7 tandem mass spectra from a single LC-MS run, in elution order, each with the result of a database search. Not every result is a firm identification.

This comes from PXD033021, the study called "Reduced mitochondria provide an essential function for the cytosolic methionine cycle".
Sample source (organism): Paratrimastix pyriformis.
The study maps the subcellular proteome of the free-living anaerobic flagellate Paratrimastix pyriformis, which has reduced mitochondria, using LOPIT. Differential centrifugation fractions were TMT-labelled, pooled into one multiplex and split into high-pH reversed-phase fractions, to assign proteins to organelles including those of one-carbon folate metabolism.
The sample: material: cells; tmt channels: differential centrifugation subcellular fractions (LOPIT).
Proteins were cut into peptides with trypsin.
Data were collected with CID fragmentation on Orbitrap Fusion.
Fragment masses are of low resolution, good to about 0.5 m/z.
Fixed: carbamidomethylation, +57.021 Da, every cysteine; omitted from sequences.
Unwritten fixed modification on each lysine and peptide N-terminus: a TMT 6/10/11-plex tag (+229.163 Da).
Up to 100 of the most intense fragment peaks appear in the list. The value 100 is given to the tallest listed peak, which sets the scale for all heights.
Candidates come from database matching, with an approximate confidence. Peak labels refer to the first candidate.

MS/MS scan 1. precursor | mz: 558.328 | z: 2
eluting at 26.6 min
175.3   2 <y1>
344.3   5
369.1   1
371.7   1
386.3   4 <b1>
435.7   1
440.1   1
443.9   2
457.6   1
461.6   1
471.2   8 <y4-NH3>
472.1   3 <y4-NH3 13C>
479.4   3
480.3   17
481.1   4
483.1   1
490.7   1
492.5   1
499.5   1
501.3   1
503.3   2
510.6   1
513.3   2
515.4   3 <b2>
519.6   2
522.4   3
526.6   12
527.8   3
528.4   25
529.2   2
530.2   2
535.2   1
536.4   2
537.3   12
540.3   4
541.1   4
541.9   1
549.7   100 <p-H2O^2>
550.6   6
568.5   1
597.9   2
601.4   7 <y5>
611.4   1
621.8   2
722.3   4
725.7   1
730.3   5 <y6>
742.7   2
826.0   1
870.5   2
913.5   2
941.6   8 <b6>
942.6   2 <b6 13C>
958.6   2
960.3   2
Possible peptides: {"RELNQAR": "45%"}

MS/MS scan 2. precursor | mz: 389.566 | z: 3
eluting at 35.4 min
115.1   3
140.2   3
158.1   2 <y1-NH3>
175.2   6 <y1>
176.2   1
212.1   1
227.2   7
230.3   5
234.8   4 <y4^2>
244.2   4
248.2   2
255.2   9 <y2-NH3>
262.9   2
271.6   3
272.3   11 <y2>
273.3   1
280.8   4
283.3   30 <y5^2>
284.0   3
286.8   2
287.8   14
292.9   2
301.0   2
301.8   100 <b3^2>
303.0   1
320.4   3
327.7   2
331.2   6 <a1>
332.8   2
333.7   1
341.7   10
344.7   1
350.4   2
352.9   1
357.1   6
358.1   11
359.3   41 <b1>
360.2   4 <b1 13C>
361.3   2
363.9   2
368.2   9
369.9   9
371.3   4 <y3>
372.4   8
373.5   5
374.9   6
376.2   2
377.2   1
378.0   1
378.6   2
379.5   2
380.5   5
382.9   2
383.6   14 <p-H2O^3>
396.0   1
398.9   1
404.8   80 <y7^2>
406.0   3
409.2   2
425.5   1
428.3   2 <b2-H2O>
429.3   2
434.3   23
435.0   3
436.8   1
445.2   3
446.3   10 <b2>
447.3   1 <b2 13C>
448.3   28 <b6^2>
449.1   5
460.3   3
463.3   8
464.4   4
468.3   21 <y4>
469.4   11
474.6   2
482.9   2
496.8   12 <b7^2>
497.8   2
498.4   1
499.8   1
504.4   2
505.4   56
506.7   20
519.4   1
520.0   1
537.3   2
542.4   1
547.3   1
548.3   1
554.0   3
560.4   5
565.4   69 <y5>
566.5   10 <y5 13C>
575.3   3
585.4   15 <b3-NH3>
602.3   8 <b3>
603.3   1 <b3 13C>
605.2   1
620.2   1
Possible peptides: {"ESRPPVPR": "95%"}
Chemical formula: C48[13C]4H88N15[15N]O14
Explained intensity: 59%
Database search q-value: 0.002
Order not shown by the fragments: none

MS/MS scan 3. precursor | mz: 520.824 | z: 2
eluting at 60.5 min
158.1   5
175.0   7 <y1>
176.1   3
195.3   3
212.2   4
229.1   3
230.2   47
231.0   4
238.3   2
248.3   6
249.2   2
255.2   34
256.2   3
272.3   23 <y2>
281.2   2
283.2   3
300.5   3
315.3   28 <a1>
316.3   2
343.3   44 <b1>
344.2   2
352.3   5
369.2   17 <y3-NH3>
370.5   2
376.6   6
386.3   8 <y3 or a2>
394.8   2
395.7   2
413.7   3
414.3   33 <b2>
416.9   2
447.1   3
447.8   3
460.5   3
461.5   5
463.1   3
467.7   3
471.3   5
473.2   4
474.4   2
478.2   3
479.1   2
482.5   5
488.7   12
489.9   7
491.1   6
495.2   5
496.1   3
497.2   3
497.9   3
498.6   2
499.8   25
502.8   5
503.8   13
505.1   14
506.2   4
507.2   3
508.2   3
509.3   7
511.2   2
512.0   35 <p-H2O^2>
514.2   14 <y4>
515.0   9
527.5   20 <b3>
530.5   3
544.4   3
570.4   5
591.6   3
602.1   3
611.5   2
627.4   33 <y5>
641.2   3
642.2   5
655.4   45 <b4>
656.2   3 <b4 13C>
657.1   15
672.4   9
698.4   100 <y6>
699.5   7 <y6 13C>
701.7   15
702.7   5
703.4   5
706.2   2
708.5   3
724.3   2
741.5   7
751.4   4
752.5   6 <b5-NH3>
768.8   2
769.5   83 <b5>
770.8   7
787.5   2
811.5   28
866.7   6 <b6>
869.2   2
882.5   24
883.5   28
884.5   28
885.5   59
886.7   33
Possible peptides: {"IAIQNPR": "95%"}
Chemical formula: C43[13C]4H82N13[15N]O12
Explained intensity: 45%
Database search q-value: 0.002
Order not shown by the fragments: none

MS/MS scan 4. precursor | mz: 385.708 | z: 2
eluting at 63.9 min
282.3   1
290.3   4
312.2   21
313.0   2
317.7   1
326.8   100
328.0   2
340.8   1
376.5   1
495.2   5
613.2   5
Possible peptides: no peptide assigned

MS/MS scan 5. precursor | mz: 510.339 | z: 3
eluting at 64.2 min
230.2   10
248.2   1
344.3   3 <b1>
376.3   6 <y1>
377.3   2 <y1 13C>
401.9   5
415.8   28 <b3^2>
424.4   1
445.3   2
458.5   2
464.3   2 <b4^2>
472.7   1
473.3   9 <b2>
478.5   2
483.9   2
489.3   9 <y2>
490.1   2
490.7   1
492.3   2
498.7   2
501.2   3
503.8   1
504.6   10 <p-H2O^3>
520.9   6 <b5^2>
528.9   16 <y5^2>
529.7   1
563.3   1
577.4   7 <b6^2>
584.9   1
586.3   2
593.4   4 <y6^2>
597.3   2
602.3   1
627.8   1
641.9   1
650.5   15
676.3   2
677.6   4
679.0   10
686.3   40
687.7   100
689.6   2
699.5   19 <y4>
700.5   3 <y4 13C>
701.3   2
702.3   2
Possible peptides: {"NEKPILK": "70%", "NEKPIIK": "25%"}
Mass alone cannot separate the I and L versions.

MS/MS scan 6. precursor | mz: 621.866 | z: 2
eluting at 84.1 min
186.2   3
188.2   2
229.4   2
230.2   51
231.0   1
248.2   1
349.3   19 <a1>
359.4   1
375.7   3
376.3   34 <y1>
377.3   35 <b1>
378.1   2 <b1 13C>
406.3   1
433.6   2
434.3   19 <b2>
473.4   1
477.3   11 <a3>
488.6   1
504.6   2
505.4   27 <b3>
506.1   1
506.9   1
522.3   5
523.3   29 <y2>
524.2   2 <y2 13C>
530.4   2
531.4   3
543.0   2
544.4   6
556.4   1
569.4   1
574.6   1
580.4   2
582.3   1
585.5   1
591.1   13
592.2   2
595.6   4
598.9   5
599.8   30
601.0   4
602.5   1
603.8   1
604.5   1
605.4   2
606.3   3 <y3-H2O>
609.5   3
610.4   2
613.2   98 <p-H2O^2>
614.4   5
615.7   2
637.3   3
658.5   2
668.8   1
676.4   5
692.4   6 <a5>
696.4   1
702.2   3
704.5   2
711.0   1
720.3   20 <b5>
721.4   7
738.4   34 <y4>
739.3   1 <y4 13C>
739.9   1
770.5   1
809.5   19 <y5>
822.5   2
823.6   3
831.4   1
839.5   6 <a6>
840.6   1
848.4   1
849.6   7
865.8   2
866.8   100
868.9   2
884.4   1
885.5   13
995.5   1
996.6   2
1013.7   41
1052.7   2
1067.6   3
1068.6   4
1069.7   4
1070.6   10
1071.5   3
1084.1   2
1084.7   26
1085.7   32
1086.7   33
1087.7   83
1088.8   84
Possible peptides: {"FGANTFK": "45%"}

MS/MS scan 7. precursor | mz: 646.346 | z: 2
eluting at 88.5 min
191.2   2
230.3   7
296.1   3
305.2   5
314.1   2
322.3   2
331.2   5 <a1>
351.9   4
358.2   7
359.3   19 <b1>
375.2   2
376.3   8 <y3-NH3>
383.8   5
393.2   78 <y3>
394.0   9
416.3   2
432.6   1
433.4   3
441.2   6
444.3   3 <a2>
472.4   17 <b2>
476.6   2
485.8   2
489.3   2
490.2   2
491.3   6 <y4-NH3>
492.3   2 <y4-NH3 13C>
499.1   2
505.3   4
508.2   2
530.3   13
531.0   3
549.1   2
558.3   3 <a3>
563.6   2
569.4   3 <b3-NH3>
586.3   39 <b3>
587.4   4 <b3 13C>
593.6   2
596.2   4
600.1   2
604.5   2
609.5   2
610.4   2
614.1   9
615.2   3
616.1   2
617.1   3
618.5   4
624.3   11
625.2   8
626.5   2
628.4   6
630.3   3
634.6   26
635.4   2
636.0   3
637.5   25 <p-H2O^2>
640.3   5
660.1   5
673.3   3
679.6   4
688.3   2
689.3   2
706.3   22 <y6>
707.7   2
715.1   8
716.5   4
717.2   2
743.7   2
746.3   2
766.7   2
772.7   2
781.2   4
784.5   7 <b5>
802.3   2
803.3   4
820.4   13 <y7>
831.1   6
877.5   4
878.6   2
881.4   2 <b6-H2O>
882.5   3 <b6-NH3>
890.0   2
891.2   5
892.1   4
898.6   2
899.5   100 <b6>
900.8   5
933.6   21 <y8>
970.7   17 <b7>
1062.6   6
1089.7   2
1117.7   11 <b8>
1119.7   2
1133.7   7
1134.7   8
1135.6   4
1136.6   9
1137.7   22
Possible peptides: {"ELNPTDAFR": "99%"}
Chemical formula: C54[13C]4H91N14[15N]O18
Explained intensity: 55%
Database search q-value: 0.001
Order not shown by the fragments: P4-T5